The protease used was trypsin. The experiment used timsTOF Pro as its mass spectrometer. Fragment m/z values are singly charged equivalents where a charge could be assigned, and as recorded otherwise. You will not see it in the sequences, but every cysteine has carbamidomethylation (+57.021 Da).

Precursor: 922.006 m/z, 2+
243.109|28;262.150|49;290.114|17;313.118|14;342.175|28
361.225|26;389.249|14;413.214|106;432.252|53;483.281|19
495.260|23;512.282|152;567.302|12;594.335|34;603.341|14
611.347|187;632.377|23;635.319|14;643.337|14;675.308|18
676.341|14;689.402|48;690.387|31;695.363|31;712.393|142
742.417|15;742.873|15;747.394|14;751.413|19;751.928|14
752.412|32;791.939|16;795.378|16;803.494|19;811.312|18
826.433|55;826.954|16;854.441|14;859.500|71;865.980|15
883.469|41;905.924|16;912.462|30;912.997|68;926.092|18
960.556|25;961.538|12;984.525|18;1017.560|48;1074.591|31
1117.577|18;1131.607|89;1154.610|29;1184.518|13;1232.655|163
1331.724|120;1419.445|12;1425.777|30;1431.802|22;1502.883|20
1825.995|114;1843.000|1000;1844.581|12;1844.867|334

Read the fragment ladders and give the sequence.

The precursor m/z of 922.006 at charge 2+ translates to a neutral mass of 1841.997 Da.

From the C-terminus, the y series, with water plus one proton (19.018) as its origin:
y2 262.150: +243.132 = maybe D + K, or R + S; order not shown
y3 361.225: +99.075 = V
y4 432.252: +71.027 = A
y(n) 632.377: +200.125 = maybe L/I + S, or T + V; order not shown
y(n) 689.402: +57.025 = G
y(n) 859.500: +170.098 = maybe A + V, or G + L/I; order not shown
y(n) 960.556: +101.056 = T
y(n) 1017.560: +57.004 = G
y(n) 1074.591: +57.031 = G
y(n) 1131.607: +57.016 = G
y(n) 1232.655: +101.048 = T
y(n) 1331.724: +99.069 = V
Interval from the last y ion to the full peptide (MH+): 511.28 = unidentified residues

b series, N-terminal residue first, counted from a proton (1.007):
b2 243.109: +242.102 = maybe N + Q; order not shown
b3 342.175: +99.066 = V
b4 413.214: +71.039 = A
b5 512.282: +99.068 = V
b6 611.347: +99.065 = V
b7 712.393: +101.046 = T
b(n) 826.433: +114.040 = maybe N, or G + G
b(n) 883.469: +57.036 = G
b(n) 984.525: +101.056 = T

What the steps support is [gap 242.102]VAVVTGGGT[gap 170.098]G[gap 200.125]AV[gap 243.132]; they leave the rest open.

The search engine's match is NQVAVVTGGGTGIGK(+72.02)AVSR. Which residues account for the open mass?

NQ accounts for the 242.102 gap (calc. 242.102).
GI accounts for the 170.098 gap (calc. 170.106).
K(+72.02) accounts for the 200.125 gap (calc. 200.116).
SR accounts for the 243.132 gap (calc. 243.133).
Total: 1841.996 Da calculated, 1841.997 Da from the precursor.

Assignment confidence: 90%
Explained peaks:
- 262.150: y2
- 361.225: y3
- 432.252: y4
- 632.377: y5
- 689.402: y6
- 859.500: y8
- 960.556: y9
- 1017.560: y10
- 1074.591: y11
- 1131.607: y12
- 1232.655: y13
- 1331.724: y14
- 751.413: y16^2
- 243.109: b2
- 342.175: b3
- 413.214: b4
- 512.282: b5
- 611.347: b6
- 712.393: b7
- 826.433: b9
- 883.469: b10
- 984.525: b11
- 1154.610: b13
- 742.417: y16-H2O^2
- 791.939: y17-H2O^2
- 495.260: b5-NH3
- 594.335: b6-NH3
- 695.363: b7-NH3
- 912.997: p-H2O^2
- 1843.000: p